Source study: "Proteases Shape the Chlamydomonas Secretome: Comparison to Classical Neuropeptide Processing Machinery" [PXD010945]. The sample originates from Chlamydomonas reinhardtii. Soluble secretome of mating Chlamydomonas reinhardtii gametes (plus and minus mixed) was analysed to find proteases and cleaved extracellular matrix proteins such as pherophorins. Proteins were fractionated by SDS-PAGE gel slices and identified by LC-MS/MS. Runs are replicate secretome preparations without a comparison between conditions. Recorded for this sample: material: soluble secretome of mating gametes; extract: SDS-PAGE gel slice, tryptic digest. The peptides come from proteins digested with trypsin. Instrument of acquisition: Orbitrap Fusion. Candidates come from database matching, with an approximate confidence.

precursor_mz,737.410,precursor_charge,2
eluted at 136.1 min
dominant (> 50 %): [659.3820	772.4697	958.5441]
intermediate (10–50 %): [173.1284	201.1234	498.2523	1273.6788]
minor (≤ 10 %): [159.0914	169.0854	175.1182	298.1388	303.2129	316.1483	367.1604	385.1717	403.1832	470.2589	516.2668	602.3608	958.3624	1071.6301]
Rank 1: SLDSLWLGSNLLR
How sure: 90%
Modified residues: none
Chemical formula: C66H108N18O20
Intensity explained: 92%
Cleavages seen: 8 of 12
Source protein: CSL protein (CSL, A0A1Z4F5T9)
Position in protein: 118-130
Species: Chlamydomonas reinhardtii
Stretches of unproven order: S1-L2, S9-L12
Annotated peaks: 159.09 imm. W; 173.13 a2; 175.12 y1; 201.12 b2; 298.14 b3-18; 316.15 b3; 385.17 b4-18; 403.18 b4; 498.25 b5-18; 516.27 b5; 602.36 y5; 659.38 y6; 772.47 y7; 958.54 y8; 1071.63 y9; 1273.68 y11